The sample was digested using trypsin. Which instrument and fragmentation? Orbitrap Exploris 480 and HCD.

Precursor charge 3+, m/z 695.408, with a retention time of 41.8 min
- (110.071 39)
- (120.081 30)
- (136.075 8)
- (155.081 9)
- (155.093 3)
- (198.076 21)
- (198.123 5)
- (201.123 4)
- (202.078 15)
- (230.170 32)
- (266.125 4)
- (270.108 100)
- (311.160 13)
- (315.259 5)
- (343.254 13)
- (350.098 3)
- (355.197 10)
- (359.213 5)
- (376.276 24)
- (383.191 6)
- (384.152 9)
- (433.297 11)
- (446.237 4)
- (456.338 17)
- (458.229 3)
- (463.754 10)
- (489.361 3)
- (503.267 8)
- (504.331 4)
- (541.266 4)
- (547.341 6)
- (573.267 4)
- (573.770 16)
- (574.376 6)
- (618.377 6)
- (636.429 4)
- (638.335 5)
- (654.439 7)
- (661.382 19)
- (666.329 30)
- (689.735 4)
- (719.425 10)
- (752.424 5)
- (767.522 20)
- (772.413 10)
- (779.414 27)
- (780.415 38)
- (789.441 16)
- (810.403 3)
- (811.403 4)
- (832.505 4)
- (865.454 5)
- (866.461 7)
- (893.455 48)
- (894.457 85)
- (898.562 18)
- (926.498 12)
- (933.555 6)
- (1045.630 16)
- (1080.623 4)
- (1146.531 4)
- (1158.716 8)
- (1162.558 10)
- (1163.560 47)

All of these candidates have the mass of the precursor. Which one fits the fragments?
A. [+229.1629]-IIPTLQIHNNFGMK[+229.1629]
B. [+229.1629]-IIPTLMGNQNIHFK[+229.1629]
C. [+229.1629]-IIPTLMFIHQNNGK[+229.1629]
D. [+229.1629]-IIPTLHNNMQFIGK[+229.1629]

Answer: C, [+229.1629]-IIPTLMFIHQNNGK[+229.1629].

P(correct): 0.99
Labelled peaks: 376.276 [y1], 433.297 [y2], 547.341 [y3], 661.382 [y4], 789.441 [y5], 926.498 [y6], 463.754 [y6++], 343.254 [b1], 456.338 [b2], 654.439 [b4], 767.522 [b5], 898.562 [b6], 1045.630 [b7], 1158.716 [b8], 772.413 [y5-NH3], 636.429 [b4-H2O], 315.259 [a1], 689.735 [prec-NH3+++], 110.071 [immonium H], 120.081 [immonium F], 230.170 [whole tag]